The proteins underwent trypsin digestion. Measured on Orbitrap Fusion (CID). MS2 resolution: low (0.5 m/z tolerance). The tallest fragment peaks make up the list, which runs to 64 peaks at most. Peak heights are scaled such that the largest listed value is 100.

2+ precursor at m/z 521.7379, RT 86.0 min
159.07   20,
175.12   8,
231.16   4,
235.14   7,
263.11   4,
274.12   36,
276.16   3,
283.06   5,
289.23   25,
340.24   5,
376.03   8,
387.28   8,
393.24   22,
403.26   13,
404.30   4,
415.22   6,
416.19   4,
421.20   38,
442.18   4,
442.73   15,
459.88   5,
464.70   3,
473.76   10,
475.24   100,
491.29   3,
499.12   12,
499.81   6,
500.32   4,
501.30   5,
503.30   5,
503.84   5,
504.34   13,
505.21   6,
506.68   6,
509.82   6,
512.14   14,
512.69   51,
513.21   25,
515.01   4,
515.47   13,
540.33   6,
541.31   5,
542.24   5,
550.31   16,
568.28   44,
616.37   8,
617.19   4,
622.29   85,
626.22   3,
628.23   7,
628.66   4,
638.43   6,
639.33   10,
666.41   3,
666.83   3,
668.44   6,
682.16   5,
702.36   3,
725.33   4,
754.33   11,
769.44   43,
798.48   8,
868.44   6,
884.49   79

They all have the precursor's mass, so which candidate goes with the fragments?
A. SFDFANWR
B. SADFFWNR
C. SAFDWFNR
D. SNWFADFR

B (SADFFWNR). Ion matches (b and y): 8 for A, 13 for B, 9 for C and 3 for D.

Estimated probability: 0.99
Explained peaks: 175.12 = y1 | 289.23 = y2 | 475.24 = y3 | 622.29 = y4 | 769.44 = y5 | 884.49 = y6 | 442.73 = y6^2+ | 274.12 = b3 | 421.20 = b4 | 568.28 = b5 | 754.33 = b6 | 868.44 = b7 | 403.26 = b4-18 | 550.31 = b5-18 | 393.24 = a4 | 512.69 = p-18^2+ | 404.30 = b4-18 isotope